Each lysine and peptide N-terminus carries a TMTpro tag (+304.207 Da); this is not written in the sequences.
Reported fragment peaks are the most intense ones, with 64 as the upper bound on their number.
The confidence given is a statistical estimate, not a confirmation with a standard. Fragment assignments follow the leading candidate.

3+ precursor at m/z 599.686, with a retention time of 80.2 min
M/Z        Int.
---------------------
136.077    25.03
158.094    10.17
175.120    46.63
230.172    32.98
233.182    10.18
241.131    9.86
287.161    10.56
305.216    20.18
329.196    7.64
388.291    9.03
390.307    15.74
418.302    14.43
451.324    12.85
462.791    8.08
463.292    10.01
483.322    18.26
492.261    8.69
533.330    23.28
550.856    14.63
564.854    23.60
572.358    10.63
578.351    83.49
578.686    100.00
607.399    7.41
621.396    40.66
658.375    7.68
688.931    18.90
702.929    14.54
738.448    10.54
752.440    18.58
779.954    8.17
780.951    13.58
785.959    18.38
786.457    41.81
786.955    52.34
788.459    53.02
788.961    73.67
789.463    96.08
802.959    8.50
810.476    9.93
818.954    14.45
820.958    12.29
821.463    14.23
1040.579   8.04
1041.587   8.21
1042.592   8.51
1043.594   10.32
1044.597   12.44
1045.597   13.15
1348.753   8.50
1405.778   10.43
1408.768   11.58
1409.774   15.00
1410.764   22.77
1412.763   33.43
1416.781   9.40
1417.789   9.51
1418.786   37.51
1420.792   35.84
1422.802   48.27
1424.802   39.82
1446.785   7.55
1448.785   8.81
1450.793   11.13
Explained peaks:
578.686 → prec-CH4SO^3+ M+1
578.351 → prec-CH4SO^3+
175.120 → y1
621.396 → b5^2+
136.077 → imm. Y
564.854 → b4^2+
533.330 → b2
305.216 → intact tag
483.322 → b3^2+
390.307 → a1
702.929 → b6^2+
418.302 → b1
738.448 → b7^2+
158.094 → y1-NH3
492.261 → y4-CH4SO
802.959 → b8-H2O^2+
329.196 → y3-CH4SO
What it could be:
- IDKYLYAM(ox)R [near certain]
Elemental formula: C70[13C]14H135N15[15N]4O21S
Share of listed intensity explained: 33%
Cleavages seen: 8 of 8
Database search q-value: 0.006
Source protein: Hexokinase-1 (Hk1, P17710)
Position in protein: 78-86
Taxon: Mus musculus
Measured neutral mass: 1796.036 Da
Order taken from the database: none

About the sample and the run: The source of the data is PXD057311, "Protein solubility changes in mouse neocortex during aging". Taxon: Mus musculus. Sample details: run type: fraction series; material: neocortex; fraction: basic pH fraction 30. The digest was prepared with trypsin. How were the spectra acquired? On Orbitrap Exploris 480, using HCD.